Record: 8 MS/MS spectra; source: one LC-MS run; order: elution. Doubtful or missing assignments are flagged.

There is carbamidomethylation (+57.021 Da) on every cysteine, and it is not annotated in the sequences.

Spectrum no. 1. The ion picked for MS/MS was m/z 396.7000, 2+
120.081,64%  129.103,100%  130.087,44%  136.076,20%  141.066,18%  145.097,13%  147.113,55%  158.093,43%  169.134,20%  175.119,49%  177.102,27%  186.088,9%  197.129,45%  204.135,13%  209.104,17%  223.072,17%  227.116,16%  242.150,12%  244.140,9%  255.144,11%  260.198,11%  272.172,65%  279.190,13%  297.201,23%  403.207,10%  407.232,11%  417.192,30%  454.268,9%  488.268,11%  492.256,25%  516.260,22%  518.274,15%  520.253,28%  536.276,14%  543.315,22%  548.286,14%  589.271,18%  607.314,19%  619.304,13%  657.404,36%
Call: NAAEM[Oxidation]LK, probable
Molecular formula: C32H57N9O12S
Share of listed intensity explained: 32%
Bonds covered: 5 of 6
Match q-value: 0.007
Observed mass: 791.385 Da
Order not fixed by the main ion series: N1-A2
Peaks accounted for:
120.081,64%(none)  129.103,100%(y1-H2O)  130.087,44%(y1-NH3)  136.076,20%(none)  141.066,18%(none)  145.097,13%(none)  147.113,55%(y1)  158.093,43%(a2)  169.134,20%(none)  175.119,49%(none)  177.102,27%(none)  186.088,9%(b2)  197.129,45%(none)  204.135,13%(none)  209.104,17%(none)  223.072,17%(none)  227.116,16%(none)  242.150,12%(none)  244.140,9%(none)  255.144,11%(none)  260.198,11%(y2)  272.172,65%(none)  279.190,13%(none)  297.201,23%(none)  403.207,10%(none)  407.232,11%(y3)  417.192,30%(none)  454.268,9%(none)  488.268,11%(none)  492.256,25%(none)  516.260,22%(none)  518.274,15%(none)  520.253,28%(none)  536.276,14%(y4)  543.315,22%(y5-CH4SO)  548.286,14%(none)  589.271,18%(none)  607.314,19%(y5)  619.304,13%(none)  657.404,36%(none)

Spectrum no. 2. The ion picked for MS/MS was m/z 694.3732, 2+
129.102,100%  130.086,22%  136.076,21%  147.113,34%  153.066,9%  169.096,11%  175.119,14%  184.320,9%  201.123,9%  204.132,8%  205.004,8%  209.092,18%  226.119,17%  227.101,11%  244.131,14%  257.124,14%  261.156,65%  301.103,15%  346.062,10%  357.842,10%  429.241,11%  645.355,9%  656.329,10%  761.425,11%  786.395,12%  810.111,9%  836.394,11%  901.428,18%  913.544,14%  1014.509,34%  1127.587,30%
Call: KGDKEDLDLINK, probable
Molecular formula: C59H102N16O22
Share of listed intensity explained: 60%
Bonds covered: 6 of 11
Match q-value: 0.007
Observed mass: 1386.732 Da
Order not fixed by the main ion series: K1-K4, E5-L7
Peaks accounted for:
129.102,100%(y1-H2O)  130.086,22%(y1-NH3)  136.076,21%(none)  147.113,34%(y1)  153.066,9%(none)  169.096,11%(b2-NH3)  175.119,14%(none)  184.320,9%(none)  201.123,9%(none)  204.132,8%(none)  205.004,8%(none)  209.092,18%(none)  226.119,17%(none)  227.101,11%(none)  244.131,14%(y2-NH3)  257.124,14%(none)  261.156,65%(y2)  301.103,15%(none)  346.062,10%(none)  357.842,10%(none)  429.241,11%(b4)  645.355,9%(none)  656.329,10%(none)  761.425,11%(none)  786.395,12%(b7)  810.111,9%(none)  836.394,11%(none)  901.428,18%(b8)  913.544,14%(none)  1014.509,34%(b9)  1127.587,30%(b10)

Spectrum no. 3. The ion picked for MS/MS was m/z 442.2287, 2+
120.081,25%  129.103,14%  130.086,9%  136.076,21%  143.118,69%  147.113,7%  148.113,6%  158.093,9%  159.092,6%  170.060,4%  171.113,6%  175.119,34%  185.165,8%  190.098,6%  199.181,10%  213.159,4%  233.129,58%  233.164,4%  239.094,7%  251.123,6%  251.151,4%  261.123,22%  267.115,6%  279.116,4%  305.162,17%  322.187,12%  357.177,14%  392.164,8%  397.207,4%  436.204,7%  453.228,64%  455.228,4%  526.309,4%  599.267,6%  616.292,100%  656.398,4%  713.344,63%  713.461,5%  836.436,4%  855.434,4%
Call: GLPYMFR, probable
Molecular formula: C42H62N10O9S
Share of listed intensity explained: 82%
Bonds covered: 5 of 6
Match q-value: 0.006
Observed mass: 882.443 Da
Order not fixed by the main ion series: G1-L2
Peaks accounted for:
120.081,25%(imm(F))  129.103,14%(none)  130.086,9%(none)  136.076,21%(imm(Y))  143.118,69%(a2)  147.113,7%(none)  148.113,6%(none)  158.093,9%(y1-NH3)  159.092,6%(none)  170.060,4%(none)  171.113,6%(b2)  175.119,34%(y1)  185.165,8%(none)  190.098,6%(none)  199.181,10%(none)  213.159,4%(none)  233.129,58%(internal PY-CO)  233.164,4%(none)  239.094,7%(none)  251.123,6%(internal MF-CO)  251.151,4%(none)  261.123,22%(internal PY)  267.115,6%(none)  279.116,4%(internal MF)  305.162,17%(y2-NH3)  322.187,12%(y2)  357.177,14%(y5^2)  392.164,8%(internal PYM)  397.207,4%(none)  436.204,7%(y3-NH3)  453.228,64%(y3)  455.228,4%(none)  526.309,4%(none)  599.267,6%(y4-NH3)  616.292,100%(y4)  656.398,4%(none)  713.344,63%(y5)  713.461,5%(none)  836.436,4%(none)  855.434,4%(none)

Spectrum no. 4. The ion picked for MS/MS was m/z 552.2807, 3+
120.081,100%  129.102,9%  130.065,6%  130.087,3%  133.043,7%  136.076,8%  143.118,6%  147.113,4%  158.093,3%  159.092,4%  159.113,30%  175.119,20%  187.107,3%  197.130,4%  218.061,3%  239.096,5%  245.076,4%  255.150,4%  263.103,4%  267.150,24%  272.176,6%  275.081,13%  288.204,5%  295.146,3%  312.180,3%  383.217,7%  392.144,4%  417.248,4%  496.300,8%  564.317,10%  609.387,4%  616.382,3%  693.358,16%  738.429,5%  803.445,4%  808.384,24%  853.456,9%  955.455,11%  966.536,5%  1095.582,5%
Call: SVCGGVELDEILAHR, secure
Molecular formula: C69H115N21O24S
Share of listed intensity explained: 31%
Bonds covered: 10 of 14
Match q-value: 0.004
Observed mass: 1653.820 Da
Order not fixed by the main ion series: S1-V2, C3-V6
Peaks accounted for:
120.081,100%(none)  129.102,9%(none)  130.065,6%(none)  130.087,3%(none)  133.043,7%(imm(C(cam)))  136.076,8%(none)  143.118,6%(none)  147.113,4%(none)  158.093,3%(y1-NH3)  159.092,4%(none)  159.113,30%(a2)  175.119,20%(y1)  187.107,3%(b2)  197.130,4%(none)  218.061,3%(none)  239.096,5%(none)  245.076,4%(none)  255.150,4%(none)  263.103,4%(none)  267.150,24%(none)  272.176,6%(none)  275.081,13%(internal CGG)  288.204,5%(none)  295.146,3%(none)  312.180,3%(y2)  383.217,7%(y3)  392.144,4%(none)  417.248,4%(none)  496.300,8%(y4)  564.317,10%(none)  609.387,4%(y5)  616.382,3%(none)  693.358,16%(none)  738.429,5%(y6)  803.445,4%(none)  808.384,24%(none)  853.456,9%(y7)  955.455,11%(none)  966.536,5%(y8)  1095.582,5%(y9)

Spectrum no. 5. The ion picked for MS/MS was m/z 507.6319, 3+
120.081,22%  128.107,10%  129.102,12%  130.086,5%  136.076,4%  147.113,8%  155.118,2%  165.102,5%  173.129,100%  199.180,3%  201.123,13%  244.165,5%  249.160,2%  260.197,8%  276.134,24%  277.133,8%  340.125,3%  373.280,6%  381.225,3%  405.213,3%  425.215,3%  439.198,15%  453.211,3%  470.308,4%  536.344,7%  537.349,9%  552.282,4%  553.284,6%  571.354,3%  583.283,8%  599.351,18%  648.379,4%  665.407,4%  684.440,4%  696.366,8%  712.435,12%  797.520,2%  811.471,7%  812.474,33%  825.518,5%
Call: RTVLELLLSDHPK, secure
Molecular formula: C68H117N19O20
Share of listed intensity explained: 24%
Bonds covered: 8 of 12
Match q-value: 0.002
Observed mass: 1519.874 Da
Order not fixed by the main ion series: R1-L4, S9-D10
Peaks accounted for:
120.081,22%(none)  128.107,10%(none)  129.102,12%(y1-H2O)  130.086,5%(y1-NH3)  136.076,4%(none)  147.113,8%(y1)  155.118,2%(none)  165.102,5%(none)  173.129,100%(none)  199.180,3%(none)  201.123,13%(none)  244.165,5%(y2)  249.160,2%(none)  260.197,8%(none)  276.134,24%(none)  277.133,8%(none)  340.125,3%(none)  373.280,6%(none)  381.225,3%(y3)  405.213,3%(none)  425.215,3%(none)  439.198,15%(none)  453.211,3%(none)  470.308,4%(b4)  536.344,7%(none)  537.349,9%(none)  552.282,4%(none)  553.284,6%(none)  571.354,3%(a5)  583.283,8%(y5)  599.351,18%(b5)  648.379,4%(none)  665.407,4%(none)  684.440,4%(a6)  696.366,8%(y6)  712.435,12%(b6)  797.520,2%(a7)  811.471,7%(none)  812.474,33%(none)  825.518,5%(b7)

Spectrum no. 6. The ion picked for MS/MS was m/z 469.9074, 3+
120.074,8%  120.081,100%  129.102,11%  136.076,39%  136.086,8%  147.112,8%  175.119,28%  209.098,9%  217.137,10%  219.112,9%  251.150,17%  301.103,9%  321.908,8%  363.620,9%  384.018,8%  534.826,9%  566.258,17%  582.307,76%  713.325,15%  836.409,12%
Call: HLGEEFIYMLR, probable
Molecular formula: C65H98N16O17S
Share of listed intensity explained: 73%
Bonds covered: 6 of 10
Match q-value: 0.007
Observed mass: 1406.700 Da
Order not fixed by the main ion series: H1-L2, G3-E4, Y8-L10
Peaks accounted for:
120.074,8%(none)  120.081,100%(imm(F))  129.102,11%(none)  136.076,39%(imm(Y))  136.086,8%(none)  147.112,8%(none)  175.119,28%(y1)  209.098,9%(none)  217.137,10%(none)  219.112,9%(b4^2)  251.150,17%(b2)  301.103,9%(none)  321.908,8%(none)  363.620,9%(none)  384.018,8%(none)  534.826,9%(none)  566.258,17%(b5)  582.307,76%(y4)  713.325,15%(b6)  836.409,12%(none)

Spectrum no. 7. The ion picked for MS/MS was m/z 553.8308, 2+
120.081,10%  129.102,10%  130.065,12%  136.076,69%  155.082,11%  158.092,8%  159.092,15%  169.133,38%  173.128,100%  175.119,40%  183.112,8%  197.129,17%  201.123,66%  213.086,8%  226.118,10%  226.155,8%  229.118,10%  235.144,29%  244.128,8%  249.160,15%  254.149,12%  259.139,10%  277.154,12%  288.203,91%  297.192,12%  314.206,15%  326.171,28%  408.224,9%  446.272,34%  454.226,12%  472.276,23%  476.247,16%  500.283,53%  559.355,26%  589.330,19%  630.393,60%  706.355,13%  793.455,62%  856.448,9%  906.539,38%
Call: SLLYALGLTR, secure
Molecular formula: C51H87N13O14
Share of listed intensity explained: 54%
Bonds covered: 6 of 9
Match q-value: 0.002
Observed mass: 1105.647 Da
Order not fixed by the main ion series: S1-L2, G7-T9
Peaks accounted for:
120.081,10%(none)  129.102,10%(none)  130.065,12%(none)  136.076,69%(imm(Y))  155.082,11%(none)  158.092,8%(y1-NH3)  159.092,15%(none)  169.133,38%(none)  173.128,100%(a2)  175.119,40%(y1)  183.112,8%(b2-H2O)  197.129,17%(none)  201.123,66%(b2)  213.086,8%(none)  226.118,10%(none)  226.155,8%(none)  229.118,10%(none)  235.144,29%(none)  244.128,8%(none)  249.160,15%(internal LY-CO)  254.149,12%(none)  259.139,10%(y2-NH3)  277.154,12%(internal LY)  288.203,91%(none)  297.192,12%(none)  314.206,15%(b3)  326.171,28%(none)  408.224,9%(none)  446.272,34%(y4)  454.226,12%(none)  472.276,23%(none)  476.247,16%(none)  500.283,53%(none)  559.355,26%(y5)  589.330,19%(none)  630.393,60%(y6)  706.355,13%(none)  793.455,62%(y7)  856.448,9%(none)  906.539,38%(y8)

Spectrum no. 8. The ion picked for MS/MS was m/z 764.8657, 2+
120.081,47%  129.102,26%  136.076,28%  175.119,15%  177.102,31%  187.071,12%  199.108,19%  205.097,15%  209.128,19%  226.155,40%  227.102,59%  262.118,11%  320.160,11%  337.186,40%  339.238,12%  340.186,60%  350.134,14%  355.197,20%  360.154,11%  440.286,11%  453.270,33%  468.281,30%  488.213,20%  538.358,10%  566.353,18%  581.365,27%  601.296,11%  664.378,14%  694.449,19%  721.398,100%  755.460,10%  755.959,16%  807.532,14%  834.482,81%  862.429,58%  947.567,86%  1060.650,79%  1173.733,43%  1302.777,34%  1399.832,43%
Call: GFGEYIPFDQIDK, uncertain
Observed mass: 1527.717 Da
Peaks accounted for:
120.081,47%(imm(F))  129.102,26%(y1-H2O)  136.076,28%(imm(Y))  175.119,15%(none)  177.102,31%(a2)  187.071,12%(none)  199.108,19%(none)  205.097,15%(b2)  209.128,19%(none)  226.155,40%(none)  227.102,59%(none)  262.118,11%(b3)  320.160,11%(none)  337.186,40%(none)  339.238,12%(none)  340.186,60%(none)  350.134,14%(none)  355.197,20%(none)  360.154,11%(none)  440.286,11%(none)  453.270,33%(none)  468.281,30%(none)  488.213,20%(none)  538.358,10%(none)  566.353,18%(none)  581.365,27%(none)  601.296,11%(none)  664.378,14%(none)  694.449,19%(none)  721.398,100%(none)  755.460,10%(none)  755.959,16%(none)  807.532,14%(none)  834.482,81%(none)  862.429,58%(y7)  947.567,86%(none)  1060.650,79%(none)  1173.733,43%(none)  1302.777,34%(none)  1399.832,43%(none)
Probably co-isolated: KPEILLIGATFIGR [z=2] - y1 175.119, b2 226.155, b3 355.197, b4 468.281, b5 581.365, y6 664.378, b6 694.449, y7 721.398, b7 807.532, y8 834.482, y9 947.567, y10 1060.650, y11 1173.733, y12 1302.777, y13 1399.832

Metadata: Proteins were digested with trypsin. The mass spectrometer used was Q Exactive, with HCD as the fragmentation method.